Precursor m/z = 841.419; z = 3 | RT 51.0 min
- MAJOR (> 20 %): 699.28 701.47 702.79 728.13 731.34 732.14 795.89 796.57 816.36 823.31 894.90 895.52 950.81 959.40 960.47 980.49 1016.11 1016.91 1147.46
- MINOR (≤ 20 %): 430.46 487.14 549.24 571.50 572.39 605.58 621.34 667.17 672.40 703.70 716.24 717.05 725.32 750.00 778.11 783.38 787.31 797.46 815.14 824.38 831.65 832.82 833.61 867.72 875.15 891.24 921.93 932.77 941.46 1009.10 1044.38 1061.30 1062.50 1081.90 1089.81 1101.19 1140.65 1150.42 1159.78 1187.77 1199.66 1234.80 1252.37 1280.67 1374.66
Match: NDN[+0.9840]FLEVVEGYTPLQAVEEAKR
Certainty: 0.55
Competing matches: N[+0.9840]DNFLEVVEGYTPLQAVEEAKR (confidence 0.40)
Precursor neutral mass: 2521.235 Da
Labelled peaks (top candidate):
- y10, 1140.65
- y11^2+, 621.34
- y12^2+, 702.79
- y14^2+, 795.89
- y16^2+, 894.90
- y17^2+, 959.40
- y18^2+, 1016.11
- y19^2+, 1089.81
- y20^2+, 1147.46
- b9, 1061.30
- b6-H2O, 716.24
- b7-NH3, 816.36
- b9-NH3, 1044.38
- y6 or y13^2+, 731.34
- b6-H2O isotope, 717.05

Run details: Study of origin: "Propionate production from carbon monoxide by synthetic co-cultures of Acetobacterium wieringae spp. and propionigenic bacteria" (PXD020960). Organisms in this study: Acetobacterium wieringae and Anaerotignum neopropionicum DSM 3847. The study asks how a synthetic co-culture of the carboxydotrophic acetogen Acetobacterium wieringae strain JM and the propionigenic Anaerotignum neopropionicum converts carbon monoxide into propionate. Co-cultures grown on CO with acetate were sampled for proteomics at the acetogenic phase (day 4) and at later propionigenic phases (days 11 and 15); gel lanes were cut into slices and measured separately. Recorded for this sample: strain: Acetobacterium wieringae strain JM + Anaerotignum neopropionicum DSM 3847; material: cell pellet; treatment: carbon monoxide with 20 mM acetate; medium: basal medium with 1 mM formate, 0.1 g/L yeast extract, 20 mM acetate, CO/N2/CO2 (50:30:20) headspace; time: day 4; extract: SDS lysate, in-gel trypsin digest; fraction: gel slice 1. Protein digestion was performed with trypsin. For these measurements the instrument was LTQ Orbitrap and fragmentation was done by CID. Low-resolution MS/MS; allow 0.5 m/z on fragment masses.